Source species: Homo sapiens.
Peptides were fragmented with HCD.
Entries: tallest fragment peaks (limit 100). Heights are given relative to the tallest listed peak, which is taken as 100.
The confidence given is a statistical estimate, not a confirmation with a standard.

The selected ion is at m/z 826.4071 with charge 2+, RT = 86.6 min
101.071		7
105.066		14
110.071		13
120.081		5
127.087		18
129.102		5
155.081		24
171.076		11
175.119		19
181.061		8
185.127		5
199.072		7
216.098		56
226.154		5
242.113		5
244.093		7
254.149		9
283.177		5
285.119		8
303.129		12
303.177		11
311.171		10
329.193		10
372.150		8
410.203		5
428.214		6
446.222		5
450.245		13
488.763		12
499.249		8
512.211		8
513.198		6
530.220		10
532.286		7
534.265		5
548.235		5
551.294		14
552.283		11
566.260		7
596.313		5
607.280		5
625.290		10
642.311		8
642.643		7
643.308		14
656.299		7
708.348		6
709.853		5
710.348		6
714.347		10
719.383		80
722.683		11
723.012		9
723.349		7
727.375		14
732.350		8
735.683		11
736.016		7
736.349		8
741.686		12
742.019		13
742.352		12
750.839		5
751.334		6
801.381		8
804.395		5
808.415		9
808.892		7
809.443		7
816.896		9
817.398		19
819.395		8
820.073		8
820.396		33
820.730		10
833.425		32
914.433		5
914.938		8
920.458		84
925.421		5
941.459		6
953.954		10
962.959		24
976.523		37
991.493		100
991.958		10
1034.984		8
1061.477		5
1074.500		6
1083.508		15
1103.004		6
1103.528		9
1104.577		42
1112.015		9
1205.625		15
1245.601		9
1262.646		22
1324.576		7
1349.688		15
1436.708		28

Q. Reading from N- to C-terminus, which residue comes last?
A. R (arginine).

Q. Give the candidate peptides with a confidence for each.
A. SQSSGTLASNPATFQR, secure, 99%

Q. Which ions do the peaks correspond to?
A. [(101.071, "immonium Q"), (120.081, "immonium F"), (175.119, "y1"), (185.127, "internal LA"), (199.072, "b2-NH3"), (216.098, "b2"), (285.119, "b3-H2O"), (303.129, "b3"), (303.177, "y2"), (372.150, "b4-H2O"), (450.245, "y3"), (530.220, "b6-H2O"), (534.265, "y4-NH3"), (548.235, "b6"), (551.294, "y4"), (643.308, "b7-H2O"), (709.853, "y14-H2O(2+)"), (710.348, "y14-NH3(2+)"), (714.347, "b8-H2O"), (719.383, "y6"), (732.350, "b8"), (817.398, "p-H2O(2+)"), (833.425, "y7"), (920.458, "y8"), (991.493, "y9"), (1083.508, "b12-H2O"), (1104.577, "y10"), (1205.625, "y11"), (1262.646, "y12"), (1349.688, "y13"), (1436.708, "y14")]

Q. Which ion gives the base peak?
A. It is y9 at m/z 991.493: the last 9 residues (ASNPATFQR), charge 1+.